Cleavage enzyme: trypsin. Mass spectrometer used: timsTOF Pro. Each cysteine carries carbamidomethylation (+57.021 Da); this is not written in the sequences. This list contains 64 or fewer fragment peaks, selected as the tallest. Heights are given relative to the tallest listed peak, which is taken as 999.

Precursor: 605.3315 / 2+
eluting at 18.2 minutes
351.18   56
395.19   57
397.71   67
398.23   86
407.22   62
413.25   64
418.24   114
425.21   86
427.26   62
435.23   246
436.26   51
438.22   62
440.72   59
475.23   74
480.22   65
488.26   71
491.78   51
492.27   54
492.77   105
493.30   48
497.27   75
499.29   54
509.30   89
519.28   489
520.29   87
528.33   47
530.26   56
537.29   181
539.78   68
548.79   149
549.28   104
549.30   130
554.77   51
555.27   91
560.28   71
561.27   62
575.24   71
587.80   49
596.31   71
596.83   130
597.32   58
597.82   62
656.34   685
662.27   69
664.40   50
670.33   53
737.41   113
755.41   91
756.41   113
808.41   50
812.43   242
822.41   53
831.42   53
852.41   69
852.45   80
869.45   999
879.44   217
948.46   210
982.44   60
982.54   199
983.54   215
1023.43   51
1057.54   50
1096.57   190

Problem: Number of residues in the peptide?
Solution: It contains 12 residues.

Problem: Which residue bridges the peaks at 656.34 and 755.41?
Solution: The interval measures 99.07 and matches valine (V), residue mass 99.07.

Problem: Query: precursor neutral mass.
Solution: It comes to 1208.648 Da, via (m/z − 1.00728) × 2.

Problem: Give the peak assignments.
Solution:
* 397.71 = y8-18(2+)
* 398.23 = b4
* 418.24 = y4
* 435.23 = y9(2+)
* 519.28 = y5
* 537.29 = b6-17
* 539.78 = y11-18(2+)
* 548.79 = y11(2+)
* 656.34 = y6
* 755.41 = y7
* 812.43 = y8
* 852.41 = y9-17
* 869.45 = y9
* 982.54 = y10
* 983.54 = y10+i
* 1096.57 = y11

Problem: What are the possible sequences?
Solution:
#1 LNLGGVHTTAAR (0.99)

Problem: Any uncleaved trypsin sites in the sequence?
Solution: Missed cleavages: none.

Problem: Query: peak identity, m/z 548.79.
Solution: m/z 548.79 represents y11(2+), namely the last 11 residues (NLGGVHTTAAR), charge 2+.